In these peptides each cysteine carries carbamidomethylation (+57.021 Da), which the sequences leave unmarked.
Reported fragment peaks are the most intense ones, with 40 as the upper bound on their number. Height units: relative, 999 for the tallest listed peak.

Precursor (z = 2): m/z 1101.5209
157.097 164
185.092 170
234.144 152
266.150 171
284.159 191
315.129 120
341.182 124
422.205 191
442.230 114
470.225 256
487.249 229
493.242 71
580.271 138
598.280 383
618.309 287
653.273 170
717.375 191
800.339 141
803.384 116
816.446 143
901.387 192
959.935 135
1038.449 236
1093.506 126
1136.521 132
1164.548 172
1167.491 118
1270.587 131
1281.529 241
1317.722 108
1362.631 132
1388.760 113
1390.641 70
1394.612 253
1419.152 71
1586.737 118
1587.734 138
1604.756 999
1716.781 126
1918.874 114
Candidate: SPVGEQPILNEHTFCAGMSK
Conf.: confident, 99%
Runners-up: none
Mods: only the fixed ones
Theoretical neutral mass: 2201.0245 Da
Matched intensity: 70%
Backbone bonds with an ion: 15 of 19
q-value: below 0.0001
Neutral mass: 2201.027 Da
Order not shown by the fragments: S1-P2, P7-I8, G17-M18, S19-K20
Peak annotations: 157.097 is a2, 185.092 is b2, 234.144 is y2, 266.150 is b3-H2O, 284.159 is b3, 315.129 is internal-GEQ, 341.182 is b4, 422.205 is y4, 442.230 is a5, 470.225 is b5, 493.242 is y5, 580.271 is b6-H2O, 598.280 is b6, 653.273 is y6, 800.339 is y7, 901.387 is y8, 959.935 is y17(2+), 1038.449 is y9, 1167.491 is y10, 1281.529 is y11, 1394.612 is y12, 1586.737 is y14-H2O, 1587.734 is y14-NH3, 1604.756 is y14, 1918.874 is y17

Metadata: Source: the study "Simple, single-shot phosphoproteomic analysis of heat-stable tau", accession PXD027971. Species listed for the study: Macaca mulatta and Rattus norvegicus. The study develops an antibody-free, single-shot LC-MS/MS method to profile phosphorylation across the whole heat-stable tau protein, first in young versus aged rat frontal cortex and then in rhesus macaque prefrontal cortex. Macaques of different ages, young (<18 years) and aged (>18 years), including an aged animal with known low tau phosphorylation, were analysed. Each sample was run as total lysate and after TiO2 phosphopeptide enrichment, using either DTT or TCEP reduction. The proteins underwent trypsin digestion. Analysis was carried out on Q Exactive.